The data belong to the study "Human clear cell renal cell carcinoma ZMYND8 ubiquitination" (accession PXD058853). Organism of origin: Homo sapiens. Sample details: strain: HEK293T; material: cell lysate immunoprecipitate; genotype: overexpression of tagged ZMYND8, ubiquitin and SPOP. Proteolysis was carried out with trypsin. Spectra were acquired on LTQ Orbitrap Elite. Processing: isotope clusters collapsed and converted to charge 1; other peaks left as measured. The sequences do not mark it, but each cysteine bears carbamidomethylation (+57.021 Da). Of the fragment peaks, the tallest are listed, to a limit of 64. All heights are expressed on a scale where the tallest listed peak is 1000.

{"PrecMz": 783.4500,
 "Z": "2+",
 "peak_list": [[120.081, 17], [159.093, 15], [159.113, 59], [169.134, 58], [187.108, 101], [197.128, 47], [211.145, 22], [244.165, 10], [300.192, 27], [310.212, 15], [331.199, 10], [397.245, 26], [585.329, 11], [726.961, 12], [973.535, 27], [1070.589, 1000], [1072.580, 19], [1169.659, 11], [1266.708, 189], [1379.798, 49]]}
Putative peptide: SVLPVPPIEFGVSPK
Conf.: very high
Alternative assignments: none in contention
PTMs: none | Elemental formula: C75H120N16O20 | Intensity explained: 97% | Bond coverage: 7 of 14 | Organism: Homo sapiens | Observed mass: 1564.885 Da | Order not fixed by the main ion series: S1-V2, P7-V12, P14-K15
Peak annotations:
120.081 → imm F
159.113 → a2
169.134 → int. PV-CO
187.108 → b2
197.128 → int. PV
211.145 → int. LP
244.165 → y2
300.192 → b3
310.212 → int. VLP
331.199 → y3
397.245 → b4
585.329 → y11^2
973.535 → y9
1070.589 → y10
1169.659 → y11
1266.708 → y12
1379.798 → y13